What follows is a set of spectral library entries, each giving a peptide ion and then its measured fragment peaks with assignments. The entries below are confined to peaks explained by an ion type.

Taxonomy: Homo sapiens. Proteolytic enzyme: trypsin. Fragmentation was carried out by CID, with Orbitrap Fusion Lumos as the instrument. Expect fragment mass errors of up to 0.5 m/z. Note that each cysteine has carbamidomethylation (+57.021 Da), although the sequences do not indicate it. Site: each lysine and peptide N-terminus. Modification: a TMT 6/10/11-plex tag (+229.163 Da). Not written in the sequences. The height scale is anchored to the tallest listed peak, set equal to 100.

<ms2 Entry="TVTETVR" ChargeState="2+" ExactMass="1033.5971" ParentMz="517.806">
<moz>175.1 257.1 274.1 331.2 358.3 375.2 376.2 430.2 503.2 508.8 531.3 587.2 605.2 632.3 642.3 660.3 704.4 733.4 743.4 761.4 832.5 842.4 860.5</moz>
<int>21 6 10 12 5 42 8 9 10 100 9 7 9 6 8 56 15 5 15 54 5 20 30</int>
<label>"y1" "y2-NH3" "y2" "b1" "y3-NH3" "y3" "y3 iso1" "b2" "a3" "precursor-H2O++" "b3" "y5-H2O" "y5" "a4" "b4-H2O" "b4" "y6" "a5" "b5-H2O" "b5" "a6" "b6-H2O" "b6"</label>
</ms2>
Probability correct: 99%